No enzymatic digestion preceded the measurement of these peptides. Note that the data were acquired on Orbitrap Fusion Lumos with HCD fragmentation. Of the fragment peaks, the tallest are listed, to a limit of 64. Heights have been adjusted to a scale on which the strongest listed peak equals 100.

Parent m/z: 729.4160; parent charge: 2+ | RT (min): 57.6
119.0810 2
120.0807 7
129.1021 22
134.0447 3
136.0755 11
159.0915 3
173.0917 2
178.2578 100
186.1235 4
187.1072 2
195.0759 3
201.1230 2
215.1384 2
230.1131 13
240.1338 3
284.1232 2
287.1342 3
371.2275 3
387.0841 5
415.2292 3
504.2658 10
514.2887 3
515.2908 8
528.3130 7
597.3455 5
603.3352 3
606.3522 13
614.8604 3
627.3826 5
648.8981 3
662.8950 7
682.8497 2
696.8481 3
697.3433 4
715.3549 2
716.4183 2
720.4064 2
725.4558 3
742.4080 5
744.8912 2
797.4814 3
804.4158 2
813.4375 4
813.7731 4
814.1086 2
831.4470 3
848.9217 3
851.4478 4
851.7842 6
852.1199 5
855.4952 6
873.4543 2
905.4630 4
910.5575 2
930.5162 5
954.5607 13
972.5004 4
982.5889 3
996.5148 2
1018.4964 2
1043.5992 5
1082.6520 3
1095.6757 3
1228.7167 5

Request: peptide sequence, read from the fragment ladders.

The precursor is at m/z 729.4160, its charge is 2+, and its neutral mass is 1456.817 Da.

y series from the C-terminal end, starting value H2O + H+ (19.018):
y1 134.0447: +115.0269 = D
y? 504.2658: +370.2211 = an unread stretch
y? 603.3352: +99.0694 = V
y? 716.4183: +113.0831 = L/I
y? 831.4470: +115.0287 = D
y? 930.5162: +99.0692 = V
y? 1043.5992: +113.0830 = L/I
y? 1228.7167: +185.1175 = a gap that fits G + K (order open)
Remaining mass between the last y ion and MH+: 229.11 = a gap that fits Q + T (order open)

b series, reading in from the N-terminus, initial value a proton (1.007):
b2 230.1131: +229.1058 = a gap that fits Q + T (order open)
b3 287.1342: +57.0211 = G
b4 415.2292: +128.0950 = K
b5 528.3130: +113.0838 = L/I
b6 627.3826: +99.0696 = V
b7 742.4080: +115.0254 = D
b8 855.4952: +113.0872 = L/I
b9 954.5607: +99.0655 = V
b10 1082.6520: +128.0913 = K
MH+ less water exceeds the last b ion by 357.16, corresponding to an unread stretch

From b 1082.6520, y 134.0447 and the neutral mass: 242.14 = a gap that fits E + L/I, or K + N (order open)

Reading, N- to C-terminus: <229.1058>GKLVDLVK<242.14>D (unresolved stretches are given as masses). Leu and Ile weigh the same, so both are written L.

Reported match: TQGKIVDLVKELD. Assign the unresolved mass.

229.1058 Da is TQ, whose residues add up to 229.106.
242.14 Da is EL, whose residues add up to 242.127.
Peptide mass: 1456.814 Da (calculated).

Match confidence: 0.99
Peaks accounted for: y1+ (134.0447), b2+ (230.1131), b3+ (287.1342), int KEL (371.2275), b4+ (415.2292), y4+ (504.2658), b5+ (528.3130), b11-H2O++ (597.3455), y5+ (603.3352), b11++ (606.3522), y11++ (614.8604), b6+ (627.3826), b12++ (662.8950), y6+ (716.4183), precursor-H2O++ (720.4064), b7+ (742.4080), y7-H2O+ (813.4375), y7+ (831.4470), b8+ (855.4952), y8+ (930.5162), b9+ (954.5607), y9+ (1043.5992), b10+ (1082.6520), y11+ (1228.7167)